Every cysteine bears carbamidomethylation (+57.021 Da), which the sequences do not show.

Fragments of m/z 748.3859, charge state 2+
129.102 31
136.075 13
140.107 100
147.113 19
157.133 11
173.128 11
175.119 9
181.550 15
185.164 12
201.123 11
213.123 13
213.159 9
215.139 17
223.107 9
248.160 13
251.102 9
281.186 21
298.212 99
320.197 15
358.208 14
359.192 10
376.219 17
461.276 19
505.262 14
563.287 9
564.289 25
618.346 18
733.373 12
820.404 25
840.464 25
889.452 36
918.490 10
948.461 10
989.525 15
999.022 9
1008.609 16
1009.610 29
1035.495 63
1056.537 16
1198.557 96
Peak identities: 147.113 (y1+ +K) | 248.160 (y2+ +T) | 376.219 (y3+ +Q) | 505.262 (y4+ +E) | 618.346 (y5+ +L) | 733.373 (y6+ +D) | 820.404 (y7+ +S) | 948.461 (y8+ +Q) | 1035.495 (y9+ +S) | 1198.557 (y10+ +Y) | 298.212 (b2+ +LK[Propionyl]) | 461.276 (b3+ +Y) | 129.102 (y1-H2O+) | 358.208 (y3-H2O+) | 359.192 (y3-NH3+) | 281.186 (b2-NH3+) | 223.107 (internal YS-CO) | 251.102 (internal YS) | 136.075 (imm(Y))
Suggested sequence: LK[Propionyl]YSQSDLEQTK
ID confidence: 90%
Modified residues: propionylation on K2; Calculated mass: 1494.7566 Da; Precursor mass error: +0.4 ppm; Matched intensity: 55%; Protein match: Structural maintenance of chromosomes protein 1A (SMC1A, Q14683); Precursor neutral mass: 1494.757 Da; Stretches of unproven order: L1-K2

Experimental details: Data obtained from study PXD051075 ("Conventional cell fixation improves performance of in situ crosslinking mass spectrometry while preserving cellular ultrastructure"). Species in the dataset: Escherichia coli and Homo sapiens. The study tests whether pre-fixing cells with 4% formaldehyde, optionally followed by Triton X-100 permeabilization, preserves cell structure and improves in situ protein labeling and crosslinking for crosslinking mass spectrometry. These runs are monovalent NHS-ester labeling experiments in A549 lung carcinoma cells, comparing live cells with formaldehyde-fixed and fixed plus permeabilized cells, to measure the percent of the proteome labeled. Sample conditions: strain: A549; material: cells; treatment: 4% formaldehyde fixation; dose: 1 mM labeling reagent; time: 30 min labeling; medium: Ham's F-12K with 10% FBS. The digesting enzyme was trypsin. MS/MS on Orbitrap Eclipse, fragmentation by HCD.